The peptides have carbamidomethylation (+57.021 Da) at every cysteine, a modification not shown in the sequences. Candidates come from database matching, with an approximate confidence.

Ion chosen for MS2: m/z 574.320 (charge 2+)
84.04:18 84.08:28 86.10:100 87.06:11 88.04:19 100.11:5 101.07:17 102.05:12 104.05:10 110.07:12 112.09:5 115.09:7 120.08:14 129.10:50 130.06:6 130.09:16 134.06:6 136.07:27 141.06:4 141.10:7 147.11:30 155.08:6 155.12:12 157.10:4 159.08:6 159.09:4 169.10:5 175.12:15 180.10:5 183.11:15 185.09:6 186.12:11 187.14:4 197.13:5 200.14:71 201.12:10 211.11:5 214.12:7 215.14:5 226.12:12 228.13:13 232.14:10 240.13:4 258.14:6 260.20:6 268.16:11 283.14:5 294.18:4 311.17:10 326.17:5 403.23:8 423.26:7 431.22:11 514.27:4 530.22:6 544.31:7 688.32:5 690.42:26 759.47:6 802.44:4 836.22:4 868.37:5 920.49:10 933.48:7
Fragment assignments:
* 147.11 = y1+
* 260.20 = y2+
* 423.26 = y3+
* 690.42 = y6+
* 228.13 = b2+
* 129.10 = y1-H2O+
* 130.09 = y1-NH3+
* 802.44 = y7-NH3+
* 211.11 = b2-NH3+
* 311.17 = b3-H2O+
* 87.06 = a1+
* 200.14 = a2+
* 155.08 = int. PG
* 187.14 = int. LT-CO
* 197.13 = int. LT-H2O
* 215.14 = int. LT
* 268.16 = int. PGL
* 431.22 = int. PGLY
* 544.31 = int. PGLYL
* 84.04 = E-H2O immonium
* 84.08 = K-NH3 immonium
* 86.10 = L/I immonium
* 102.05 = E immonium
* 136.07 = Y immonium
Match: NLTEPGLYLK
Probability correct: 99%
Modified residues: none
Bonds covered: 5 of 9
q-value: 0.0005
Protein match: Protein HflC (hflC, A0A0K2GHW4)
Protein's organism: Nitrospira moscoviensis
Residues the ladder does not order: N1-L2, T3-E4, P5-L7

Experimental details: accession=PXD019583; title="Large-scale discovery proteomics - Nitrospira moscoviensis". Sample: Nitrospira moscoviensis. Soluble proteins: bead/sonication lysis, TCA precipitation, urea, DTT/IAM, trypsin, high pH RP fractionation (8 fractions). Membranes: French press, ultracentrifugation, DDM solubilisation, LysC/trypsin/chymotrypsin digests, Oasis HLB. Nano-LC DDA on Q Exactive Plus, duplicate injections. Sample conditions: run type: fraction series; strain: M-1; genome: NZ_CP011801.1; material: cells; medium: NOB mineral salts medium with nitrite; setting: membrane bioreactor, steady state; extract: soluble protein fraction, high pH reversed-phase fractionated; fraction: high pH fraction 4. Cleavage enzyme: trypsin.